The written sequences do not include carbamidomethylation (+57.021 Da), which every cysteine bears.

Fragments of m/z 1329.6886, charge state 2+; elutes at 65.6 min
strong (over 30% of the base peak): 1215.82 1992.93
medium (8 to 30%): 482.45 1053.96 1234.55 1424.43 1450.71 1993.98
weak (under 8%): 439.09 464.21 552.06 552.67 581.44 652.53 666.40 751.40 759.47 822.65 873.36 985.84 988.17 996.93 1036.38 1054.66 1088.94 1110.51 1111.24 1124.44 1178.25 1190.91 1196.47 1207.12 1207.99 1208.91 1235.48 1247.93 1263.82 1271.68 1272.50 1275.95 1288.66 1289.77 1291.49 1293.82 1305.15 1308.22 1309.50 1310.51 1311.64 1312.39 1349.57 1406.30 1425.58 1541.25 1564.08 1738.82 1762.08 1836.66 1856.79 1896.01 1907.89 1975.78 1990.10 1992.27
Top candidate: DLPLINPNW[+31.9898]LTDPTDVAVAVATYK
Certainty: high, 85%
PTMs: dioxidation on W9
Calculated mass: 2657.3588 Da
Share of listed intensity explained: 74%
Cleavages seen: 13 of 23
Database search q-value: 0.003
Measured neutral mass: 2657.363 Da
Order taken from the database: D1-L2, P3-L4, N8-L10, P13-T14, D15-V16, V18-A19, A21-K24
Matched peaks: y4+ (482.45) | y5+ +V (581.44) | y7+ +VA (751.40) | y10+ +DVA (1036.38) | y12+ +PT (1234.55) | y13+ +D (1349.57) | y14+ +T (1450.71) | y17+ +NW[+31.9898]L (1896.01) | y18+ +P (1992.93) | y18++ (996.93) | y19++ +N (1053.96) | y20++ +I (1110.51) | y22++ +PL (1215.82) | b4+ (439.09) | b5+ +I (552.06) | b11+ (1309.50) | b12+ +D (1424.43) | b16+ (1836.66) | b17+ +A (1907.89) | y4-H2O+ (464.21) | b11-H2O+ (1291.49) | y12+ 13C (1235.48) | b11+ 13C (1310.51) | b12+ 13C (1425.58) | y18+ 13C (1993.98)

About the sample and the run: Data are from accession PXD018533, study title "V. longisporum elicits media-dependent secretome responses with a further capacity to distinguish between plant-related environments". Derived from Verticillium longisporum. Sample details: strain: Vl43; material: culture supernatant (exoproteome); medium: simulated xylem medium; time: 4 days in test medium after 4 days pre-culture. The digest was prepared with trypsin. Mass spectrometer LTQ Orbitrap Velos, fragmentation CID. Expect fragment mass errors of up to 0.5 m/z.